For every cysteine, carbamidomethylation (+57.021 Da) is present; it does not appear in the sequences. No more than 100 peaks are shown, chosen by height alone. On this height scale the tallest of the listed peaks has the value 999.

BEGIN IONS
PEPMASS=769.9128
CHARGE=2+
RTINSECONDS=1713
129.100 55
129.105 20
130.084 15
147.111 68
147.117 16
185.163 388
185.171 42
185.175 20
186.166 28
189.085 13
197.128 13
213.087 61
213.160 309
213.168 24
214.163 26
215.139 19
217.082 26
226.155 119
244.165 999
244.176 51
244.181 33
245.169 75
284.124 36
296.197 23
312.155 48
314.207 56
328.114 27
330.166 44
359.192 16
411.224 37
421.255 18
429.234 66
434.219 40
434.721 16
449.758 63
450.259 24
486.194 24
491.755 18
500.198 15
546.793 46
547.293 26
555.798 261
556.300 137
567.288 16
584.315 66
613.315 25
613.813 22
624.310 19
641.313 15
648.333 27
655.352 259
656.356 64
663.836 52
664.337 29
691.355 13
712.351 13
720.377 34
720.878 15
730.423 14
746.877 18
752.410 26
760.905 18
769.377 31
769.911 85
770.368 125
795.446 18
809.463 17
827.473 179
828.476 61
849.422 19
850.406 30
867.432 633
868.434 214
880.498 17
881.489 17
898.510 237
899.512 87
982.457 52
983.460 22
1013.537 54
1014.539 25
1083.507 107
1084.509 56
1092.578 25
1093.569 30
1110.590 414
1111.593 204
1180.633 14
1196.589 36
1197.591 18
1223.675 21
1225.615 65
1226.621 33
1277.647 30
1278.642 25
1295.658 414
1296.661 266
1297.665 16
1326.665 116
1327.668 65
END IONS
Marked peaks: y1 (147.111) | y2 (244.165) | y3 (359.192) | y6 (730.423) | y7 (827.473) | y8 (898.510) | y8++ (449.758) | y9 (1013.537) | y10 (1110.590) | y10++ (555.798) | y11 (1225.615) | y11++ (613.315) | y12 (1326.665) | y12++ (663.836) | y13++ (720.377) | b2 (213.160) | b3 (314.207) | b4 (429.234) | b6 (641.313) | b7 (712.351) | b11 (1180.633) | b12 (1295.658) | b12++ (648.333) | y1-NH3 (130.084) | y2-H2O (226.155) | y7-H2O (809.463) | y8-H2O (880.498) | y8-NH3 (881.489) | y10-H2O (1092.578) | y10-NH3 (1093.569) | y10-H2O++ (546.793) | b3-H2O (296.197) | b4-H2O (411.224) | b12-H2O (1277.647) | a2 (185.163) | parent-H2O++ (760.905) | parent++ (769.911) | internal TD-CO (189.085) | internal LT-H2O (197.128) | internal DP (213.087) | internal LT (215.139) | internal TD (217.082) | internal PDA (284.124) | internal LTD-H2O (312.155) | internal DPD (328.114) | internal LTD (330.166) | internal PSRKD (584.315) | internal PDAPSR (624.310) | a2 13C (186.166) | b2 13C (214.163) | y2 13C (245.169) | y8++ 13C (450.259) | y10-H2O++ 13C (547.293) | y10++ 13C (556.300) | y11++ 13C (613.813) | y12++ 13C (664.337) | y13++ 13C (720.878) | y7 13C (828.476) | y8 13C (899.512) | y9 13C (1014.539) | y10 13C (1111.593) | y11 13C (1226.621) | b12-H2O 13C (1278.642) | b12 13C (1296.661) | b12 13C2 (1297.665) | y12 13C (1327.668)
Possible peptides: {"VLTDPDAPSRKDPK": "high"}
Elemental formula: C66H111N19O23 | Calculated mass: 1537.8100 Da | Bonds covered: 11 of 13 | Protein: Phosphatidylethanolamine-binding protein 1 (PEBP1, P30086) | Location: 67-80 | Protein's organism: Homo sapiens | Order taken from the database: S9-K11

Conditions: Biological source: Homo sapiens. Sample conditions: clinical group: histologically normal; time: fetal; material: liver; extract: basic reversed-phase peptide fractionation; method: basic reversed-phase fractionation, LTQ Orbitrap Elite; fraction: 16. The fragments were produced by HCD.